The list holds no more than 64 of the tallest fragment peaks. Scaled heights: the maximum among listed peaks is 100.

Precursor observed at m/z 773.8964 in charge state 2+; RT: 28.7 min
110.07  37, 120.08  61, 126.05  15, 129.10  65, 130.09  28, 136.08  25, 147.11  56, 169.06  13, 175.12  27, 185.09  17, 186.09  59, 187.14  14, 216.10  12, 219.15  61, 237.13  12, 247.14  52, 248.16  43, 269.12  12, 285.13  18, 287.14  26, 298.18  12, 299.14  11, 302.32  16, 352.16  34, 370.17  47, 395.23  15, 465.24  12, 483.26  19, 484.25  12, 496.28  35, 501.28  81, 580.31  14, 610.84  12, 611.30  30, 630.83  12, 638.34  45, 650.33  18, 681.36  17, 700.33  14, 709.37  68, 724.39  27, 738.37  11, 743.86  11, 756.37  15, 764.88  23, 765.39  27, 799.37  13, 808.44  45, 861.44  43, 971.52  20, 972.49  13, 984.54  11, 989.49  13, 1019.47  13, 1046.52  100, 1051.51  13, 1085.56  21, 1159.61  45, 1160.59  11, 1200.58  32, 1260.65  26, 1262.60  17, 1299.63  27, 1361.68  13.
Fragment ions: Imm-H = 110.07; Imm-F = 120.08; y1-H2O = 129.10; y1-NH3 = 130.09; y1 = 147.11; b2-NH3 = 169.06; b2 = 186.09; internal NT = 216.10; y2 = 248.16; b3-H2O = 269.12; b3 = 287.14; b4-H2O = 370.17; y3 = 395.23; b5-H2O = 483.26; y4 = 496.28; y10++ = 580.31; y5 = 611.30; y11++ = 630.83; b12++ = 650.33; y12++ = 681.36; y6 = 724.39; y13++ = 738.37; parent-H2O++ = 764.88; parent-NH3++ = 765.39; y7 = 861.44; y8-NH3 = 972.49; y8 = 989.49; y9 = 1046.52; b10 = 1051.51; y10 = 1159.61; y11 = 1260.65; b12 = 1299.63
Best match: ANTTLGQHLDTFTK
Est. probability: 0.99
Modifications: none
Theoretical neutral mass: 1545.7787 Da
Error: -0.3 ppm
Explained intensity: 56%
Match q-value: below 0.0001
Order not shown by the fragments: none

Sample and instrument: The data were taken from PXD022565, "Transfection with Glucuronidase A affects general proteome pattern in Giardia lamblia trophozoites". Organism: Giardia duodenalis assemblage B. Experimental condition: strain: WBC6; material: trophozoites; genotype: wild type (untransfected); medium: modified TYI-S-33. The protease used was trypsin. Recorded with HCD fragmentation (instrument: Q Exactive HF).